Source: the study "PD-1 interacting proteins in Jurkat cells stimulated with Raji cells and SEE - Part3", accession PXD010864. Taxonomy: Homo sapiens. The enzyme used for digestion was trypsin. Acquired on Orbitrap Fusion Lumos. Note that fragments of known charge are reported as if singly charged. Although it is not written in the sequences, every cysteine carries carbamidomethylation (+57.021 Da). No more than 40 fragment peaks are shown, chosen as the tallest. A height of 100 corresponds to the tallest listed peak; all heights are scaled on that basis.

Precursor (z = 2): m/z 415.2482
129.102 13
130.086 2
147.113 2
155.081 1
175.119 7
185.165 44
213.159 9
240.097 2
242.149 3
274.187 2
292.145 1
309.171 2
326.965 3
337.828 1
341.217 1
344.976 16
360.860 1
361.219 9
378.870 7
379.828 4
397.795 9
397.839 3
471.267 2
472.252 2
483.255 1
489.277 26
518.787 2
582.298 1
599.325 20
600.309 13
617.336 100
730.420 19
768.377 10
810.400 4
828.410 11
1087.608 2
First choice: VIQQSVR
Confidence in the match: 99%
Formula: C35H64N12O11; Calculated mass: 828.4818 Da; Precursor mass error: +0.1 ppm; Intensity explained: 73%; Protein: Rho guanine nucleotide exchange factor 2 (ARHGEF2, Q92974); Species: Homo sapiens; Residues the ladder does not order: none
Annotation: 175.119 (y1), 185.165 (a2), 213.159 (b2), 242.149 (int IQ), 274.187 (y2), 309.171 (y5^2+), 341.217 (b3), 361.219 (y3), 471.267 (y4-18), 472.252 (y4-17), 489.277 (y4), 599.325 (y5-18), 600.309 (y5-17), 617.336 (y5), 730.420 (y6)